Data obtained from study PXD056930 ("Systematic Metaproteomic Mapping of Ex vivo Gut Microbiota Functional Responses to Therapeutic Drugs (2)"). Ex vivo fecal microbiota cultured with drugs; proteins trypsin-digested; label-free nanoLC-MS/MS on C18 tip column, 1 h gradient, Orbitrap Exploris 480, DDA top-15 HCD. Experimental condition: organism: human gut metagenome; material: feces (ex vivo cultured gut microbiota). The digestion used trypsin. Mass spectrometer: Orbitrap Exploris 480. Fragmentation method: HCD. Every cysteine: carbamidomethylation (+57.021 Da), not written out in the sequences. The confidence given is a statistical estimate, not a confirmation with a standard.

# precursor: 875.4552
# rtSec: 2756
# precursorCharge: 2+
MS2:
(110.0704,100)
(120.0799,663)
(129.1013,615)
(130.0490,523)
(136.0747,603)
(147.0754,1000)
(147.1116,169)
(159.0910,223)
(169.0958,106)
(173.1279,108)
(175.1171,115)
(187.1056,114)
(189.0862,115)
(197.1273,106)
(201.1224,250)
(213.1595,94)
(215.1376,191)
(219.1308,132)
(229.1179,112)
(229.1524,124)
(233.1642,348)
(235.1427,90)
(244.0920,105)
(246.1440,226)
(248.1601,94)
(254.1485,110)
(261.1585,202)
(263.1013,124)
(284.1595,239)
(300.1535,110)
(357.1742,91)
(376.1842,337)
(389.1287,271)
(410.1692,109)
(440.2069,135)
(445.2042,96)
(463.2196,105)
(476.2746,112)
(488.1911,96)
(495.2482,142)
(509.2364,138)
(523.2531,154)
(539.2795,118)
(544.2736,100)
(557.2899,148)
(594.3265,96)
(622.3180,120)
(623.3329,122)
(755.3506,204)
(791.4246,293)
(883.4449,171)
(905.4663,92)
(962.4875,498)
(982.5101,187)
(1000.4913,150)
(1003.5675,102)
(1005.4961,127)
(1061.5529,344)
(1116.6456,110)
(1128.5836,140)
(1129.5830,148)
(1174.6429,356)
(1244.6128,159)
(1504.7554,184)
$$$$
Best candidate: IFDFVKPGVITGDDVQ
Confidence in the match: 99%
PTMs: none | Molecular formula: C81H124N18O25 | Calculated monoisotopic mass: 1748.8985 Da | Intensity explained: 41% | Observed mass: 1748.896 Da | Peptide ends: one end was not made by the enzyme
Fragment annotation:
y1 +Q: 147.0754
y2 +V: 246.1440
y10: 1000.4913
y11 +K: 1128.5836
b2 +IF: 261.1585
b3 +D: 376.1842
b4 +F: 523.2531
b5 +V: 622.3180
b9: 1003.5675
b10 +I: 1116.6456
b14: 1504.7554
y1-NH3: 130.0490
y2-NH3: 229.1179
a2: 233.1642
a5: 594.3265
int PGV: 254.1485
int TGDD: 389.1287
int FDF: 410.1692
int FDFV: 509.2364
F immonium: 120.0799
y11 13C: 1129.5830